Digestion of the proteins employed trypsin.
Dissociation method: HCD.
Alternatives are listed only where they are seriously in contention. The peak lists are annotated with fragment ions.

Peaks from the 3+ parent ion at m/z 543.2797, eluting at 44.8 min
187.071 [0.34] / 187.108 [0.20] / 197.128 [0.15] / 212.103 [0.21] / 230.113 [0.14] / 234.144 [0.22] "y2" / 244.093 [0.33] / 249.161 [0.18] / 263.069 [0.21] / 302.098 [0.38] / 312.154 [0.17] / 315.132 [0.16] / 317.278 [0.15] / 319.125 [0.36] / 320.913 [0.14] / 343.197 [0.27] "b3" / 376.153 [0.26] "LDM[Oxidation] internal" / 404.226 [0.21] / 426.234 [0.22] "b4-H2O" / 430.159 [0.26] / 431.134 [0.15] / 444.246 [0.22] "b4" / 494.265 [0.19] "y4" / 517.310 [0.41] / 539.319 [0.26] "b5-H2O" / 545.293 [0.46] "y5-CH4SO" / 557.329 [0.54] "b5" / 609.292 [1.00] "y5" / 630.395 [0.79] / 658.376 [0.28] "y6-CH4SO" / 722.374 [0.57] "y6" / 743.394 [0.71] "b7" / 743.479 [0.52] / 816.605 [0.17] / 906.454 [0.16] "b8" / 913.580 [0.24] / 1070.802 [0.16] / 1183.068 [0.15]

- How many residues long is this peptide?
  Residues: 14.

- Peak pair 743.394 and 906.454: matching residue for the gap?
  Between the peaks lies a gap of 163.060, matching tyrosine (Y), for which the residue mass is 163.063.

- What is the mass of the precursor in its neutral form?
  1626.817 Da. Working: subtract the proton mass 1.00728 from the m/z, then multiply by 3.

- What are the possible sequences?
  KDVTIADYLDM[Oxidation]ISK
Probability: 0.99

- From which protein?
  Isoprenyl synthetase (CT0256, Q8KFR6), residues 164 to 177.

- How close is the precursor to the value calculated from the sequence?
  Referenced to the computed m/z of 543.2798, the error is -0.1 ppm.